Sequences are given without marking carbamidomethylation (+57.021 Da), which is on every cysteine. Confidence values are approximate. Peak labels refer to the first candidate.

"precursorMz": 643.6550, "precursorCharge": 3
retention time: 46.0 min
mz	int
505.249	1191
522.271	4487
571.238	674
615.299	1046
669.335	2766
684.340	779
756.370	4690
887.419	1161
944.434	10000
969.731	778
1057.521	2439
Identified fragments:
* 944.434 = y8
* 756.370 = y6
* 522.271 = y4
* 669.335 = y5
* 1057.521 = y9
* 505.249 = y4-17
* 887.419 = y7
* 615.299 = b6
Plausible peptides:
1) ASDLDIASVLGMSFPSYR - high
Modified residues: none
Formula: C85H133N21O28S
Error: +4.3 ppm
Intensity explained: 93%
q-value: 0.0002
Precursor neutral mass: 1927.943 Da

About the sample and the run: The sample was prepared from Arabidopsis thaliana. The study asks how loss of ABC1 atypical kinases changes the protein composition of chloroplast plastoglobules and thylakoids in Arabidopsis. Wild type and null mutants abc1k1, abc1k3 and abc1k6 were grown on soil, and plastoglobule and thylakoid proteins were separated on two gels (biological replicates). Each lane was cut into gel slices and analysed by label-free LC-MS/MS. Experimental condition: strain: Col-0; time: 2.5 weeks growth; medium: soil, 16 hour photoperiod. The digestion used trypsin. For these measurements the instrument was Q Exactive.